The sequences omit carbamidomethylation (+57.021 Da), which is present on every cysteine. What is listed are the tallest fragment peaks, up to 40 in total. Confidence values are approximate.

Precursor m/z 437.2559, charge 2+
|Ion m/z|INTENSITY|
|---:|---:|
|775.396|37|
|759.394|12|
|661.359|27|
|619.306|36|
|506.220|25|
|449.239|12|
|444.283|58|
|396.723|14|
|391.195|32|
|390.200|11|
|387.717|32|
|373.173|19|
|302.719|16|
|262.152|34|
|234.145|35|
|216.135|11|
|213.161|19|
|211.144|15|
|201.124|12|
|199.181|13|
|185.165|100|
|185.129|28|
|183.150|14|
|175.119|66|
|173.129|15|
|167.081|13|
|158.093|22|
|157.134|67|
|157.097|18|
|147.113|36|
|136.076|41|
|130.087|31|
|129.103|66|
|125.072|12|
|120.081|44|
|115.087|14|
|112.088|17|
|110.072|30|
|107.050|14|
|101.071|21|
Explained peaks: 185.165 = a2; 129.103 = y1-H2O; 147.113 = y1; 130.087 = y1-NH3; 661.359 = y6; 101.071 = imm. Q; 213.161 = b2; 373.173 = y3-NH3; 390.200 = y3
Rank 1: LVSALQDK, 0.90
PTMs: none; Elemental formula: C38H68N10O13; Theoretical neutral mass: 872.4967 Da; Mass error: +0.6 ppm; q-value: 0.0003; Source protein: Alanine--tRNA ligase (ALA1, Q7SHP9); Location: 394-401; Protein's organism: Neurospora crassa; Neutral mass: 872.497 Da; Order not shown by the fragments: L1-V2, S3-L5, Q6-D7

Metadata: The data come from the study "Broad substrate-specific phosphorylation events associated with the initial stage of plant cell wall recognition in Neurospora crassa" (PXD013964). Organism: Neurospora crassa. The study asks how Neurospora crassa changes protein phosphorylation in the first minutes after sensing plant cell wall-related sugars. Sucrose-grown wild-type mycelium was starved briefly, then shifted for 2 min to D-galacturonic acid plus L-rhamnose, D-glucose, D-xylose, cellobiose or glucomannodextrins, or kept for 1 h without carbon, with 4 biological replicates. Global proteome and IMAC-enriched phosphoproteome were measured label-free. Proteolysis: trypsin. MS/MS acquired on Q Exactive.